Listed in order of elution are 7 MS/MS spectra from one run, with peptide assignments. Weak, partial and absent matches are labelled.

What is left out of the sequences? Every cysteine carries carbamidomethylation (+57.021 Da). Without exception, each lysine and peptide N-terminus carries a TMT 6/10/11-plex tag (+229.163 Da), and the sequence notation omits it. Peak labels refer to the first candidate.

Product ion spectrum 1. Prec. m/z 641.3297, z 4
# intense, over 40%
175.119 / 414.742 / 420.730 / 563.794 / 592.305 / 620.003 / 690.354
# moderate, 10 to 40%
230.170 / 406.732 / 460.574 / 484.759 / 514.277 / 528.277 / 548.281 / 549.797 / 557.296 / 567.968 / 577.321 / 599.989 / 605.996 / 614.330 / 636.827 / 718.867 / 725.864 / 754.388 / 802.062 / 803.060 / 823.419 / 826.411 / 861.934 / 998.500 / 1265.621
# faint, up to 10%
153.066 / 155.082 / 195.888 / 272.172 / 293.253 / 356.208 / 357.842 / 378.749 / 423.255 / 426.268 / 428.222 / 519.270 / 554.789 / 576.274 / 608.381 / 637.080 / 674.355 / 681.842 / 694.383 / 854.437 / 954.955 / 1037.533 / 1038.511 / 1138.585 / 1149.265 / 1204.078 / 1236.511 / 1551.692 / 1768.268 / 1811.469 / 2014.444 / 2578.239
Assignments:
592.305,b11(2+)
175.119,y1
420.730,b6(2+)
690.354,y14(2+)
563.794,b10(2+)
528.277,b9(2+)
484.759,b8(2+)
548.281,y11-NH3(2+)
718.867,y15(2+)
636.827,precursor-H2O(4+)
826.411,y18(2+)
998.500,y10-NH3
230.170,tag ion
754.388,y16(2+)
1265.621,y13-NH3
725.864,b14(2+)
460.574,y14(3+)
823.419,b6-NH3
861.934,y19(2+)
681.842,y14-NH3(2+)
954.955,y21(2+)
1037.533,b9-H2O
694.383,b5-NH3
1038.511,b9-NH3
637.080,precursor-H2O(4+) iso1
426.268,b2-NH3
576.274,y6
554.789,b10-H2O(2+)
519.270,b9-H2O(2+)
155.082,internal GP
428.222,y13(3+)
356.208,b5(2+)
Best hit: RGPNGEAGSAGPP(ox)GPP(ox)GLRGSP(ox)GSR
Probability correct: 0.40
Runners-up: none

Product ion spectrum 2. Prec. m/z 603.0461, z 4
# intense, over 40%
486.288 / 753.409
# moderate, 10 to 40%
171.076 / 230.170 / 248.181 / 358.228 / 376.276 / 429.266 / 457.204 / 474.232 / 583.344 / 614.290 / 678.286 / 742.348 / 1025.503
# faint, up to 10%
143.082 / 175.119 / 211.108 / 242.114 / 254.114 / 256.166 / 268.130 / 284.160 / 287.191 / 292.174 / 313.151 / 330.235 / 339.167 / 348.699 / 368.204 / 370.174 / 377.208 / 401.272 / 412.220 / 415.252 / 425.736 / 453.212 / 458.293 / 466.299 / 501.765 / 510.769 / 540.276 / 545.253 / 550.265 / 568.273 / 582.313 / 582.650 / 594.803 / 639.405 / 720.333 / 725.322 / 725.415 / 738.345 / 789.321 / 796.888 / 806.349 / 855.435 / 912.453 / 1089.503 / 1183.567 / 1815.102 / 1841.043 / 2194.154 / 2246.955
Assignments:
486.288,b4
753.409,b7
474.232,y4
614.290,y6-CH4SO
171.076,internal P(ox)G
429.266,b3
1025.503,y10-CH4SO
358.228,b2
230.170,tag ion
678.286,y6
742.348,y7-CH4SO
457.204,y4-NH3
583.344,b5
175.119,y1
268.130,internal GPP(ox)
330.235,a2
242.114,internal P(ox)GA
143.082,internal AA
725.415,a7
401.272,a3
806.349,y7
339.167,internal AGPP(ox)
211.108,internal PP(ox)
912.453,y9-CH4SO
313.151,internal P(ox)GAA
1089.503,y10
287.191,b1
284.160,internal P(ox)GL
855.435,y8-CH4SO
412.220,internal P(ox)GLQ
789.321,y7-NH3
370.174,internal P(ox)GAAG
1183.567,y12-CH4SO
458.293,a4
545.253,y10(2+)
Best hit: GAAGPP(ox)GPP(ox)GAAGTP(ox)GLQGM(ox)P(ox)GER
Probability correct: 0.40
Runners-up: none

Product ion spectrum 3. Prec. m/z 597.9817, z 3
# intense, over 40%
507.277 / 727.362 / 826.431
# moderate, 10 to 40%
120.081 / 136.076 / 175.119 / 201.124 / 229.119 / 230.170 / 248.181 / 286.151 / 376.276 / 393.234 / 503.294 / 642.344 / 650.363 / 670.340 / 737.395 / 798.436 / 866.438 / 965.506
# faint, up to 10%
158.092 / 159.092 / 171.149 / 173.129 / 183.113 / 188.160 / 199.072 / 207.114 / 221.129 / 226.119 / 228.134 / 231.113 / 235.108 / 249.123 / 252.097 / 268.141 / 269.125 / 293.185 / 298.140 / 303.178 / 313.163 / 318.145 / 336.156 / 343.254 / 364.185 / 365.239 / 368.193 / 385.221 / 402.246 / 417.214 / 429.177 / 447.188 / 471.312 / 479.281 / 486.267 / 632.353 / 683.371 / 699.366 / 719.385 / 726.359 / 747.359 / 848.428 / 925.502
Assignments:
727.362,b4
507.277,b2
826.431,b5
737.395,y6
230.170,tag ion
136.076,imm Y
866.438,y7
798.436,a5
120.081,imm F
503.294,y4
175.119,y1
670.340,b3
650.363,y5
642.344,a3
393.234,b1
965.506,y8
286.151,y2-NH3
201.124,internal TV
229.119,internal VE
402.246,y3
365.239,a1
303.178,y2
848.428,y7-H2O
207.114,internal SF-CO
318.145,internal SFT-H2O
479.281,a2
158.092,y1-NH3
699.366,a4
925.502,b6
336.156,internal SFT
235.108,internal SF
173.129,internal TV-CO
228.134,internal VQ
231.113,internal FT-H2O
719.385,y6-H2O
221.129,internal FT-CO
249.123,internal FT
486.267,y4-NH3
183.113,internal TV-H2O
385.221,y3-NH3
632.353,y5-H2O
Best hit: YNYGVVESFTVQR with an M+1 precursor
Probability correct: 0.99
Runners-up: none

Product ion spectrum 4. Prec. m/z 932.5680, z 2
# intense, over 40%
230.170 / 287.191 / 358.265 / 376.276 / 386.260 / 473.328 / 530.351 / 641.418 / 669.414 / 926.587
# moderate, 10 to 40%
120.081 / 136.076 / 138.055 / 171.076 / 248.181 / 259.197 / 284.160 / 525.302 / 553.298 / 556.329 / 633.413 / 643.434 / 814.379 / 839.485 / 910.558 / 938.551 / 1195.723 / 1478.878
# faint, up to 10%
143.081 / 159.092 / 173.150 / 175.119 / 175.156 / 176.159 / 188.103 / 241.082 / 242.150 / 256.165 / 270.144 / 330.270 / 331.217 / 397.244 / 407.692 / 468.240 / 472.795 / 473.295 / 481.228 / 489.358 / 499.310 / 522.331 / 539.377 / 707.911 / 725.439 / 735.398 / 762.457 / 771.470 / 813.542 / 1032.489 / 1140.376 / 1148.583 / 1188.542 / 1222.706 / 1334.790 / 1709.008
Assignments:
386.260,b2
230.170,tag ion
358.265,a2
926.587,y7
530.351,y3
287.191,b1
473.328,y2
376.276,y1
669.414,b5
641.418,a5
556.329,b4
1195.723,y10
643.434,y4
938.551,b8
171.076,internal P(ox)G
1478.878,y13
839.485,b7
910.558,a8
284.160,internal P(ox)GL
553.298,internal P(ox)GLP(ox)GV
259.197,a1
270.144,internal VP(ox)G
1334.790,b12
499.310,b3
397.244,internal P(ox)GLL
143.081,internal P(ox)G-CO
813.542,y6
Best hit: GVP(ox)GLP(ox)GVP(ox)GLLGPK
Probability correct: 0.75
Runners-up: none

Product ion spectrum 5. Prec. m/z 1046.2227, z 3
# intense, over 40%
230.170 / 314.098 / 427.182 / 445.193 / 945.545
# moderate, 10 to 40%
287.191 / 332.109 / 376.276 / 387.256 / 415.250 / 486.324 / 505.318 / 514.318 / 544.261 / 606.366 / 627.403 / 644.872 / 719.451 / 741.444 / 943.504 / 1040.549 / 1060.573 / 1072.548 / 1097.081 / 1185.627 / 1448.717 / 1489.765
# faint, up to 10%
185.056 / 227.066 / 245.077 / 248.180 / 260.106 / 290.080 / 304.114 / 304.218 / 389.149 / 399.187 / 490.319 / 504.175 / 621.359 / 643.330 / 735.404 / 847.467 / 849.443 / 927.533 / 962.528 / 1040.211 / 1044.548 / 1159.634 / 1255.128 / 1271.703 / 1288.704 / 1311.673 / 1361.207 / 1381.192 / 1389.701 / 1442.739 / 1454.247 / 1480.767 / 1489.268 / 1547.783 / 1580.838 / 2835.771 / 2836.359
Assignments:
314.098,internal SDE-H2O
230.170,tag ion
445.193,internal SDEL
376.276,y1
332.109,internal SDE
415.250,b2
514.318,b3
1040.549,precursor-NH3(3+) iso1
943.504,b7
1072.548,b8
627.403,b4
486.324,a3
644.872,y9(2+)
287.191,b1
741.444,b5
1097.081,y16(2+)
387.256,a2
1185.627,b9
1040.211,precursor-NH3(3+)
847.467,y12(2+)
490.319,y2
962.528,y6
849.443,y5
735.404,y4
1311.673,y20(2+)
1255.128,y19(2+)
1442.739,b11
621.359,y3
1044.548,a8
1361.207,y21(2+)
1271.703,y9-NH3
1580.838,y11
Best hit: GQVLNSDELQELYEGLRLNNMNK with an M+1 precursor
Probability correct: 0.99
Runners-up: none

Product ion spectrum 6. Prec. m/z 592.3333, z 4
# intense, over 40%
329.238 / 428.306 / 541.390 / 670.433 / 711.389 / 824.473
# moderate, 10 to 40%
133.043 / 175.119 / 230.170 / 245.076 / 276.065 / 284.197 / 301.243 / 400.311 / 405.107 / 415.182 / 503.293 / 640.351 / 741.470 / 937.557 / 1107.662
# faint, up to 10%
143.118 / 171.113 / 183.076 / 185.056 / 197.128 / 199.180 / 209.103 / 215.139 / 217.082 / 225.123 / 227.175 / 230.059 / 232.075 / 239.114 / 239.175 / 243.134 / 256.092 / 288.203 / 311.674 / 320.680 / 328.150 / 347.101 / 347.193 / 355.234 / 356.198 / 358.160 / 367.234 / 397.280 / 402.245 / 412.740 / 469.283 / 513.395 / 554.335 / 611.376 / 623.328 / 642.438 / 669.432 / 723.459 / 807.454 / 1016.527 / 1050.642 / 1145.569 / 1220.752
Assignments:
428.306,b2
670.433,b4
541.390,b3
824.473,y7
329.238,b1
711.389,y6
937.557,y8
640.351,y5
741.470,b5
133.043,imm C(cam)
503.293,y4
1107.662,y10
230.170,tag ion
245.076,internal DE
284.197,internal LGI
276.065,internal CD
301.243,a1
415.182,internal DELG
405.107,internal CDE
175.119,y1
400.311,a2
642.438,a4
320.680,y5(2+)
143.118,internal LG-CO
469.283,y8(2+)
412.740,y7(2+)
217.082,internal DE-CO
215.139,internal IE-CO
199.180,internal II-CO
1016.527,b7
311.674,y5-H2O(2+)
554.335,y10(2+)
209.103,internal AH
356.198,y6(2+)
225.123,internal IE-H2O
171.113,internal LG
347.101,internal ACD
513.395,a3
227.175,internal II
358.160,internal DEL
1050.642,y9
723.459,b5-H2O
1145.569,b8
239.114,internal HT
402.245,y3
1220.752,y11
623.328,y5-NH3
243.134,internal IE
347.193,y6-H2O(2+)
807.454,y7-NH3
397.280,internal LGII
232.075,internal AC
288.203,y2
Best hit: VVIEACDELGIILAHTNLR with an M+1 precursor
Probability correct: 0.99
Runners-up: none

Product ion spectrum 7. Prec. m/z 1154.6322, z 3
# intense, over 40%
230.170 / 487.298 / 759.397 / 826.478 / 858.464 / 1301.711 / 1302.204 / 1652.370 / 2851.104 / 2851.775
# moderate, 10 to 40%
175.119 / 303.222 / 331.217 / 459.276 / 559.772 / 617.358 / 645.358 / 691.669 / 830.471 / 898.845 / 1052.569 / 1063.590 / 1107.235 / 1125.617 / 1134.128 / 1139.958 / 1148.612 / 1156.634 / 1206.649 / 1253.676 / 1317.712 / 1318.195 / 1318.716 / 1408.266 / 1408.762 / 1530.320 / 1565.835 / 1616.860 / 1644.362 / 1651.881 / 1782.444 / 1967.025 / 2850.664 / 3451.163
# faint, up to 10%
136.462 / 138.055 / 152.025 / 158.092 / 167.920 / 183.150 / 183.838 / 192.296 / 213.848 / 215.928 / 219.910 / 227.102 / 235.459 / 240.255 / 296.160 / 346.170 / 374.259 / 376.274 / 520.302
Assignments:
759.397,b5
1302.204,y24(2+) iso1
230.170,tag ion
858.464,b6
826.478,y8
1301.711,y24(2+)
487.298,y5
175.119,y1
1408.762,y26(2+) iso1
645.358,b4
830.471,a6
331.217,b1
617.358,a4
1408.266,y26(2+)
459.276,b3
1125.617,b9
1206.649,y12
1052.569,y10
303.222,a1
1317.712,b22(2+)
374.259,a2
158.092,y1-NH3
Best hit: TAGWNVPIGTLRPFLNWTGPPEPIEAAVAR with an M+2 precursor
Probability correct: 0.45
Runners-up: TAGWNVPIGTLRPFLN(deam)WTGPPEPIEAAVAR with an M+1 precursor (0.45)
Deamidation and a 13C precursor both add about 1 Da.

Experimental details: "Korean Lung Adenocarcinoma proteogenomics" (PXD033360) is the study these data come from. Organism: Homo sapiens. Sample details: material: lung tissue; clinical group: never-smoker lung adenocarcinoma without EGFR or ALK alteration; extract: tryptic peptides, high-pH reversed-phase fraction, global proteome; fraction: 23. Enzyme: trypsin. Spectra from Q Exactive, fragmentation method HCD.